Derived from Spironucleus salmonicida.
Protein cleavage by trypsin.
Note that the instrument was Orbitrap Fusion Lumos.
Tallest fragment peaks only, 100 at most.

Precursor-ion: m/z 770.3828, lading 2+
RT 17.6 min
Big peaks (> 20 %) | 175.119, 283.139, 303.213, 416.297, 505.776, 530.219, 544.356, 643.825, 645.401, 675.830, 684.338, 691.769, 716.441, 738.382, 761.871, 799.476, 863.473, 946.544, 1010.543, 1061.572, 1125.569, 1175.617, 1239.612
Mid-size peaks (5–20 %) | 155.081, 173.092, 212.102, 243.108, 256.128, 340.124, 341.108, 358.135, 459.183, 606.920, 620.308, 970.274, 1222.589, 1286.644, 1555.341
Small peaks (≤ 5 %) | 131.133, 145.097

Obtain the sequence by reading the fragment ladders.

With m/z 770.3828 and charge 2+, the precursor has a neutral mass of 1538.751 Da.

From a start of water plus a proton (19.018), the y ions read from the C-terminal end:
y1 175.119: +156.101 = R
y2 303.213: +128.094 = K
y3 416.297: +113.084 = L/I
y4 544.356: +128.059 = Q
y5 645.401: +101.045 = T
y6 716.441: +71.040 = A
y7 863.473: +147.032 = M(+15.99)
y8 1010.543: +147.070 = F
y9 1125.569: +115.026 = D
y10 1239.612: +114.043 = N
Last y ion to whole peptide (MH+): 300.15 = a gap of unknown composition

b-ion ladder, read starting at the N-terminus, from a single proton (1.007):
b2 173.092: +172.085 = tentatively A + T, order unknown
b 530.219: +357.127 = a gap of unknown composition

Across the two ladders, b 173.092 to the complement of y 1239.612: 128.06 = Q

Combined: {172.085}QNDFM(ox)ATQLKR. These steps give only the mass of each gap. L = Leu or Ile.

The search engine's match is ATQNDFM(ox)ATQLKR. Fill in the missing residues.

AT weighs 172.085, for the gap of 172.085.
Whole peptide: calculated 1538.751 Da, measured 1538.751.

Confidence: 0.99
Fragment annotation: a2 (145.097); b2-H2O (155.081); b2 (173.092); y1 (175.119); int. QN (243.108); b3-H2O (283.139); y2 (303.213); int. QND (358.135); y3 (416.297); int. TQND (459.183); y8²⁺ (505.776); b5 (530.219); y4 (544.356); y10²⁺ (620.308); y5 (645.401); y11-NH3²⁺ (675.830); y11²⁺ (684.338); y6 (716.441); p-CH4SO²⁺ (738.382); p-NH3²⁺ (761.871); y7-CH4SO (799.476); y7 (863.473); y8-CH4SO (946.544); y8 (1010.543); y9-CH4SO (1061.572); y9 (1125.569); y10-CH4SO (1175.617); y10-NH3 (1222.589); y10 (1239.612)